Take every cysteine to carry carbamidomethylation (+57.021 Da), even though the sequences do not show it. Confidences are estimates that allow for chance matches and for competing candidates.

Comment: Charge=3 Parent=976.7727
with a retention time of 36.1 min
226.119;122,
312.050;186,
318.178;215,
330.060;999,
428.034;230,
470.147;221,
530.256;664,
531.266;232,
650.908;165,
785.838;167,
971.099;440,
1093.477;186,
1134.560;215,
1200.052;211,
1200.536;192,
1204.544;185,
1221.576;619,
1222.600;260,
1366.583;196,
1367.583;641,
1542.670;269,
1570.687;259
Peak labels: 318.178 = y3 +GNK, 530.256 = y5 +PD, 1134.560 = y10, 1221.576 = y11 +S, 1366.583 = b13, 1570.687 = b15 +GF, 785.838 = b15++, 1200.052 = b22++, 1204.544 = y11-NH3, 1542.670 = a15, 971.099 = precursor-NH3+++, 226.119 = PQ internal
Top hit: DEGGPGHRPQYGDGFHSAYVRDPDGNK
Posterior probability: 0.60

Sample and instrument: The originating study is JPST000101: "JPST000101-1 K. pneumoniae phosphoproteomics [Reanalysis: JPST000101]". Sample: Klebsiella pneumoniae. Conditions of this sample: extract: phosphopeptide enrichment. The peptides result from digestion with trypsin. Run on TripleTOF 5600.